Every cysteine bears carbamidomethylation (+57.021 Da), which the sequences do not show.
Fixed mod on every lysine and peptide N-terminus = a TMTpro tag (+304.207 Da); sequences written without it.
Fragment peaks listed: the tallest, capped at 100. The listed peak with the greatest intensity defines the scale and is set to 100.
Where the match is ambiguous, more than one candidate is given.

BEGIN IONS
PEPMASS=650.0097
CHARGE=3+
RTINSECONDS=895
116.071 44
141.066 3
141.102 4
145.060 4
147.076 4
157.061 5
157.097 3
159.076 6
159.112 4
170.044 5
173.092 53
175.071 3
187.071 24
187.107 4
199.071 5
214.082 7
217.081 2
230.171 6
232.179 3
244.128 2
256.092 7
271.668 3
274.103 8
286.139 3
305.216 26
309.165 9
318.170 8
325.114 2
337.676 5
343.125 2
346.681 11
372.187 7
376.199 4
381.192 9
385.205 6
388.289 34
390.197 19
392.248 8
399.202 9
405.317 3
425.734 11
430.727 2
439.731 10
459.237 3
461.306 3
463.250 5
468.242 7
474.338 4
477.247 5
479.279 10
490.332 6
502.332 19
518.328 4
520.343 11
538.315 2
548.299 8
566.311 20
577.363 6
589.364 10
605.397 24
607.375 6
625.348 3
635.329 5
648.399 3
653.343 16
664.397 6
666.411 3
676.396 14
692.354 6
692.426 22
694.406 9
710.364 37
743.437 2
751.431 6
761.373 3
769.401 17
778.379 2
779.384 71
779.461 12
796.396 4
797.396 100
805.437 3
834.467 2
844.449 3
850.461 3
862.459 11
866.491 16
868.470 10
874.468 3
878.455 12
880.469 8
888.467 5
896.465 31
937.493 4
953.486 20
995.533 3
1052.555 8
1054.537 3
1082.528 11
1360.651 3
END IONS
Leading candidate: SSSSGSVGESSSKGP
Confidence: very strong
PTMs: only the fixed ones
Calculated mass: 1947.0042 Da
Matched intensity: 73%
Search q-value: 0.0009
Protein's organism: Homo sapiens
Termini: one end was not made by the enzyme
Residues whose order the peaks leave open: none
What each peak is: y1 (116.071) | y2 (173.092) | y3 (605.397) | y4 (692.426) | y5 (779.461) | y6 (866.491) | y7 (995.533) | y8 (1052.555) | b1 (392.248) | b2 (479.279) | b3 (566.311) | b4 (653.343) | b5 (710.364) | b6 (797.396) | b7 (896.465) | b8 (953.486) | b9 (1082.528) | b13^2+ (888.467) | b3-H2O (548.299) | b4-H2O (635.329) | b5-H2O (692.354) | b6-H2O (779.384) | b7-H2O (878.455) | a3 (538.315) | a4 (625.348) | a6 (769.401) | a7 (868.470) | a9 (1054.537) | int. SG (145.060) | int. SS-CO (147.076) | int. SS-H2O (157.061) | int. VG (157.097) | int. GE-CO (159.076) | int. SV-CO (159.112) | int. SS (175.071) | int. GE (187.071) | int. SV (187.107) | int. ES-H2O (199.071) | int. ES (217.081) | int. GSV (244.128) | int. GES-H2O (256.092) | int. GES (274.103) | int. VGE (286.139) | int. KG (490.332) | int. SK-H2O (502.332) | int. SK (520.343) | int. SKG (577.363) | int. SSK-H2O (589.364) | int. SSK (607.375) | int. SSKG (664.397) | int. SSSK (694.406) | cleaved tag (305.216)

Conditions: The sample is from Homo sapiens. Recorded for this sample: material: cells. The enzyme used for digestion was trypsin. The fragmentation method was HCD.